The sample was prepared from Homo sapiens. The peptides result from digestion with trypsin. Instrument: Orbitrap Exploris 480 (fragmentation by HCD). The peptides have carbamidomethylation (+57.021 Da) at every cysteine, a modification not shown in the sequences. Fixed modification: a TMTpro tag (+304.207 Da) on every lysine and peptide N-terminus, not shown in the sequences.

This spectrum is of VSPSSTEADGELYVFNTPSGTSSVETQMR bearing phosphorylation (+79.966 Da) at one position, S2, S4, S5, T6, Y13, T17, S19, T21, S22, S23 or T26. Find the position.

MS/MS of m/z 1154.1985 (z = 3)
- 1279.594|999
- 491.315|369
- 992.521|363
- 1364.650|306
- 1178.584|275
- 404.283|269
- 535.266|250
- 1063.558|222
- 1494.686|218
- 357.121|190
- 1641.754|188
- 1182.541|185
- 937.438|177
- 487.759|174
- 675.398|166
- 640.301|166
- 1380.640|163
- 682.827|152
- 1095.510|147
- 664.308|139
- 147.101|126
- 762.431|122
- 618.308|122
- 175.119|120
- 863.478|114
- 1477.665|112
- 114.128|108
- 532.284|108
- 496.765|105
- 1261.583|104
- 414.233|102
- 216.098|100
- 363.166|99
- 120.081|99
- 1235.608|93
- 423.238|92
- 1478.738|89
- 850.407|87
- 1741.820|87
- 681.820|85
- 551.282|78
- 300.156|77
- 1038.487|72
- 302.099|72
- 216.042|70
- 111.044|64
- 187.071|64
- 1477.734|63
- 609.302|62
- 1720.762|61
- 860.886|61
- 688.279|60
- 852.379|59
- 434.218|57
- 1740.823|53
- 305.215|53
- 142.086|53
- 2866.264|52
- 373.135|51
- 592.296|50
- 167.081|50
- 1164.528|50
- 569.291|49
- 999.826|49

The modification is assigned to Y13: VSPSSTEADGELY(ph)VFNTPSGTSSVETQMR. The ion evidence from y13 at 1380.640, y14 at 1494.686 and y15 at 1641.754 matches a modified Y13 and not a modification on T17. Placement on Y13 fits y12 at 1279.594, y14 at 1494.686 and y15 at 1641.754; placement on S19 does not. The observation of b7 at 992.521, b9 at 1178.584 and b11 at 1364.650 is consistent with Y13 and inconsistent with T6.

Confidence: very high
Peak labels:
y1 175.12
y3 434.22
y4 535.27
y5 664.31
y7 850.41
y8 937.44
y9 1038.49
y10 1095.51
y11 1182.54
y12 1279.59
y12++ 640.30
y13 1380.64
y14 1494.69
y15 1641.75
y16 1740.82
b1 404.28
b2 491.32
b4 675.40
b5 762.43
b6 863.48
b7 992.52
b8 1063.56
b9 1178.58
b10 1235.61
b11 1364.65
b12 1477.73
b13 1720.76
y11-H2O 1164.53
y12-H2O 1261.58
y13-H2O++ 681.82
y14-NH3 1477.67
int. AD 187.07
int. NT 216.10
int. GEL 300.16
int. DGE 302.10
int. LY(ph) 357.12
int. FNT 363.17
int. EADG 373.14
Imm-F 120.08
Imm-Y(ph) 216.04
whole tag 305.22
b12 isotope 1478.74
y16 isotope 1741.82